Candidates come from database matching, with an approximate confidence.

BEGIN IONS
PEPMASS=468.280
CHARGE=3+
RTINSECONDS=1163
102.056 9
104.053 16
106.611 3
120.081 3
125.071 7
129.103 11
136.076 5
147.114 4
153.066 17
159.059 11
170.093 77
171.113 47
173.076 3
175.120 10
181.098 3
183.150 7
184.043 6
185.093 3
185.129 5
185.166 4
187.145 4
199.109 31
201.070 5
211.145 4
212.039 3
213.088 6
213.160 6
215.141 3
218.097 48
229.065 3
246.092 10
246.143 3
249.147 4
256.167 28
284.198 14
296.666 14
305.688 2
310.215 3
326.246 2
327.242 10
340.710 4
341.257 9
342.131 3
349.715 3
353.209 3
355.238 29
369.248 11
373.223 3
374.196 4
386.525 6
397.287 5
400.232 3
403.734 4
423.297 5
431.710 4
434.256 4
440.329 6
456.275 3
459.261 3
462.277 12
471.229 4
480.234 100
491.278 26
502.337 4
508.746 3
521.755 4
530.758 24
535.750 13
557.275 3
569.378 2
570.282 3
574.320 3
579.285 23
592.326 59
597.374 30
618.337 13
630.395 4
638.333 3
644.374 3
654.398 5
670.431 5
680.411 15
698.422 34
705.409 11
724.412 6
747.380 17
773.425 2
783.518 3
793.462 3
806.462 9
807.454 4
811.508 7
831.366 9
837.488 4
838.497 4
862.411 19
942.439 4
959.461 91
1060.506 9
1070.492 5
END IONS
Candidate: RVVLETLTGMKR, secure
Calculated monoisotopic mass: 1401.8126 Da; Bond coverage: 6 of 11; Stretches of unproven order: R1-E5, M10-K11
Fragment ions: y1 at 175.120 | y3 at 434.256 | y4 at 491.278 | y4(2+) at 246.143 | y5 at 592.326 | y5(2+) at 296.666 | y6 at 705.409 | y6(2+) at 353.209 | y7 at 806.462 | y7(2+) at 403.734 | b5 at 597.374 | b6 at 698.422 | b6(2+) at 349.715 | b7 at 811.508 | b6-H2O at 680.411 | b6-H2O(2+) at 340.710 | a5 at 569.378 | a6 at 670.431 | p-H2O(3+) at 462.277 | imm. E at 102.056 | imm. M at 104.053

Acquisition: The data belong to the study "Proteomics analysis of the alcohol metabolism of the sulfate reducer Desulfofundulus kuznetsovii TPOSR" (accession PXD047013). Species: Desulfofundulus sp. TPOSR. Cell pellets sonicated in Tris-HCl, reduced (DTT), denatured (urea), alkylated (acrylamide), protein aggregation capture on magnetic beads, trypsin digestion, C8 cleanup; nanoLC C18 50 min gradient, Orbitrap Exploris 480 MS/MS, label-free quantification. Enzyme used for proteolysis: trypsin. The instrument in this experiment was Orbitrap Exploris 480; ions were fragmented by HCD.